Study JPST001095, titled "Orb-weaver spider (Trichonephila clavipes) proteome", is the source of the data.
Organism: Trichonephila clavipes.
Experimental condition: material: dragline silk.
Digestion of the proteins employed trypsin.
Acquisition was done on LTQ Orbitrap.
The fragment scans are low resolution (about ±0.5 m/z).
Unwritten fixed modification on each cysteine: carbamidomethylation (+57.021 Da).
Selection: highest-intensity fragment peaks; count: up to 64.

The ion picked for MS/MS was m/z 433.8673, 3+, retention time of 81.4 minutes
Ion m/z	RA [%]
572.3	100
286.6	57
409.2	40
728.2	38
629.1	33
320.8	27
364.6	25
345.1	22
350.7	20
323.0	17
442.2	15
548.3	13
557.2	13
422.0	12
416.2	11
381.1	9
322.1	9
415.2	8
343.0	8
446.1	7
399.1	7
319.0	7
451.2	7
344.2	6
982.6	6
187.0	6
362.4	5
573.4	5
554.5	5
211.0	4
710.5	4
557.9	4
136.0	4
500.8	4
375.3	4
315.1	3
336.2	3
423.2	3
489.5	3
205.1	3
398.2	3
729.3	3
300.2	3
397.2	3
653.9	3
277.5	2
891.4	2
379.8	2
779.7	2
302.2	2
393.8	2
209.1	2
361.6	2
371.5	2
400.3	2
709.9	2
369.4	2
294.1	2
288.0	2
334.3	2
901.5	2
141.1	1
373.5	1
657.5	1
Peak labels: 136.0 (imm Y), 187.0 (b2), 205.1 (y3++), 286.6 (y4++), 300.2 (b3), 315.1 (b6++), 322.1 (y2), 336.2 (y5++), 364.6 (b7++), 381.1 (b4-H2O), 393.8 (y6++), 399.1 (b4), 409.2 (y3), 442.2 (y7-H2O++), 446.1 (b8++), 451.2 (y7++), 500.8 (y8++), 548.3 (y9-H2O++), 557.2 (y9++), 572.3 (y4), 573.4 (y4 isotope), 629.1 (b6), 728.2 (b7), 729.3 (b7 isotope), 891.4 (b8)
Proposed sequence: ADLVDDVYSM(ox)R - 99%
Modified residues: oxidation on M10
Chemical formula: C54H86N14O21S
Monoisotopic mass: 1298.5813 Da
Share of listed intensity explained: 65%
Bond coverage: 8 of 10
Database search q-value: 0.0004